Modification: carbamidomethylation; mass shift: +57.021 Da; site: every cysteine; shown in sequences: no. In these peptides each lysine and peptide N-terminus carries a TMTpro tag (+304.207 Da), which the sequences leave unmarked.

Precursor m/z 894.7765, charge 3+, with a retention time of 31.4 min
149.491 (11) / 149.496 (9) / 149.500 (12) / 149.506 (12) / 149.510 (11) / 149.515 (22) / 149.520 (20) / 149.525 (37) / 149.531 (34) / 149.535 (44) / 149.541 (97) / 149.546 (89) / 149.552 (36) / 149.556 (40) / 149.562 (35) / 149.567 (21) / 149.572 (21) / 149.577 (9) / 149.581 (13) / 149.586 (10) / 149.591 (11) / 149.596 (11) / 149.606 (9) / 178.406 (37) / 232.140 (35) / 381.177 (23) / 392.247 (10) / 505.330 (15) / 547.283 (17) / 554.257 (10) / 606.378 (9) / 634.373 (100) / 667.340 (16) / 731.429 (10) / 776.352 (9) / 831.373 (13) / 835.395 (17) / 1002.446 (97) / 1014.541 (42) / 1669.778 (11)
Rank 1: SLEPPGEPGPSTNIPENDTVDGR
P(correct): 0.90
Chemical formula: C107[13C]7H181N29[15N]2O43; Theoretical neutral mass: 2681.3105 Da; Mass error: -1.1 ppm; Bond coverage: 9 of 22; From protein: Protein TFG (TFG, Q92734); Taxon: Homo sapiens; Measured neutral mass: 2681.308 Da
Labelled peaks: y2 (232.140) | y5 (547.283) | y7 (776.352) | y9 (1002.446) | b1 (392.247) | b2 (505.330) | b3 (634.373) | b4 (731.429) | b7 (1014.541) | a3 (606.378) | internal EPPG (381.177) | internal PGPSTN (554.257)

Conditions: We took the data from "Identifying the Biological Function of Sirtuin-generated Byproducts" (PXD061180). The origin of the sample is Homo sapiens. Sample details: strain: HCT116; material: cell lysate; extract: soluble fraction after 48-58 °C heat gradient; multiplexed treatments: water control, O-acetyl-ADP-ribose, ADP-ribose, nicotinamide, NAD, AMP (1 mM each). Enzymatic digestion was performed using trypsin. The peptide ions were fragmented by HCD; the mass spectrometer was Orbitrap Fusion Lumos.